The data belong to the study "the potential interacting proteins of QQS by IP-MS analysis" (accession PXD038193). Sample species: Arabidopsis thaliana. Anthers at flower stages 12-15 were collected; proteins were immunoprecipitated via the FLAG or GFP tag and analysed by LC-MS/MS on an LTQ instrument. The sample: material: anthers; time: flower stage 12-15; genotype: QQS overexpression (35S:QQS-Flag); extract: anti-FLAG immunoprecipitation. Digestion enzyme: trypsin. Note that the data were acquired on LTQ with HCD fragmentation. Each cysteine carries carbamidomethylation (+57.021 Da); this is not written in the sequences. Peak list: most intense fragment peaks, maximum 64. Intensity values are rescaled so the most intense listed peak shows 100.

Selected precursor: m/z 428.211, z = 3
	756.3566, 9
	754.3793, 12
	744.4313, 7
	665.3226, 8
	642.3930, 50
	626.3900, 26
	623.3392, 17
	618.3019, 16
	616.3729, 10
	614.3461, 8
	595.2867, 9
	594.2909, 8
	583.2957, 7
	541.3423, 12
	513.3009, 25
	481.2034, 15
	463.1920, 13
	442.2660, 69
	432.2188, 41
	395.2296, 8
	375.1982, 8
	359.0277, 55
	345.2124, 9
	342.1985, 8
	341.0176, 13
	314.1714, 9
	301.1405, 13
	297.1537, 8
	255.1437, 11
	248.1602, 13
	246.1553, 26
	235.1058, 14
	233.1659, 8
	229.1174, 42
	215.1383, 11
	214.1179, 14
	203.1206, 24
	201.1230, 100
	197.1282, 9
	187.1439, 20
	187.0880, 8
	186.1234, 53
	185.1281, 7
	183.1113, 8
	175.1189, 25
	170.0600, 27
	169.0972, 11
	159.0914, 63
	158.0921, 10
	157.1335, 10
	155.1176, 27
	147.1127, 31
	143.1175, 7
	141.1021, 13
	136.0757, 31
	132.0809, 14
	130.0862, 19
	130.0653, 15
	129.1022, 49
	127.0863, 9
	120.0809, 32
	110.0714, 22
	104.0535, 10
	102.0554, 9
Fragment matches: 175.1189 y1, 246.1553 y2, 375.1982 y3, 432.2188 y4, 618.3019 y5, 229.1174 b2, 481.2034 b4, 594.2909 b5, 665.3226 b6, 158.0921 y1-NH3, 301.1405 y5-NH3^2, 463.1920 b4-H2O, 102.0554 a1, 201.1230 a2, 110.0714 Imm-H, 159.0914 Imm-W
What it could be:
* EVHDIAWGEAR (very strong, 99%)
Chemical formula: C56H83N17O18; Explained intensity: 32%; Backbone bonds with an ion: 8 of 10; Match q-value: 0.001; Order not shown by the fragments: E1-V2, H3-D4
Likely also present: DLLAPPTK [z=2] - 147.1127 y1, 248.1602 y2, 345.2124 y3, 442.2660 y4, 513.3009 y5, 626.3900 y6